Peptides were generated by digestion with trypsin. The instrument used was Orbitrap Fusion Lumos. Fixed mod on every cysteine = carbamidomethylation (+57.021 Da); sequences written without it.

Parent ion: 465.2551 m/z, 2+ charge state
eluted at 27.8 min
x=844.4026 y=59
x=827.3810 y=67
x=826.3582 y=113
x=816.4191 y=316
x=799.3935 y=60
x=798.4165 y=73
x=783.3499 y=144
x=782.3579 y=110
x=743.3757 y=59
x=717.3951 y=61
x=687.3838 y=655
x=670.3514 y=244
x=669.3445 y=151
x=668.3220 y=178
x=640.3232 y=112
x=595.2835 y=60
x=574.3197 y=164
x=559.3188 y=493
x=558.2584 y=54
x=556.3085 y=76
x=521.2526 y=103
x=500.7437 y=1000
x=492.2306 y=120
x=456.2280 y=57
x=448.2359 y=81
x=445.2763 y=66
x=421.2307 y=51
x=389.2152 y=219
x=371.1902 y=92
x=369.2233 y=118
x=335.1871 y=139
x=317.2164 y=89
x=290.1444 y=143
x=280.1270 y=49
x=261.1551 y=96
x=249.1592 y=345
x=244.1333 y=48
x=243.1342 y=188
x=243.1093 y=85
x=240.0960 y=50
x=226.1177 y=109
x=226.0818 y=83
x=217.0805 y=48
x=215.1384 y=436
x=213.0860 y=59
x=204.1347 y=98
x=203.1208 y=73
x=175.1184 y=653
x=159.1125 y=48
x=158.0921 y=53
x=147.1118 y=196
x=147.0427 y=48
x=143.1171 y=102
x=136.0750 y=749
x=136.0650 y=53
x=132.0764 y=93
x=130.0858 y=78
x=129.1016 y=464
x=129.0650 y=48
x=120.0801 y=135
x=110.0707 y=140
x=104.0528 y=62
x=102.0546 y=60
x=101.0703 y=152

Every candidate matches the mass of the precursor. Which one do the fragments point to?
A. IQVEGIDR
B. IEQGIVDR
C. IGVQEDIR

B

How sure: confident, 99%
Ion assignments: 101.0703 -> imm Q | 102.0546 -> imm E | 158.0921 -> y_1-NH3+ | 175.1184 -> y_1+ | 215.1384 -> a_2+ | 243.1342 -> b_2+ | 290.1444 -> y_2+ | 335.1871 -> y_6-H2O++ | 371.1902 -> b_3+ | 389.2152 -> y_3+ | 559.3188 -> y_5+ | 670.3514 -> y_6-NH3+ | 687.3838 -> y_6+ | 798.4165 -> y_7-H2O+ | 799.3935 -> y_7-NH3+ | 816.4191 -> y_7+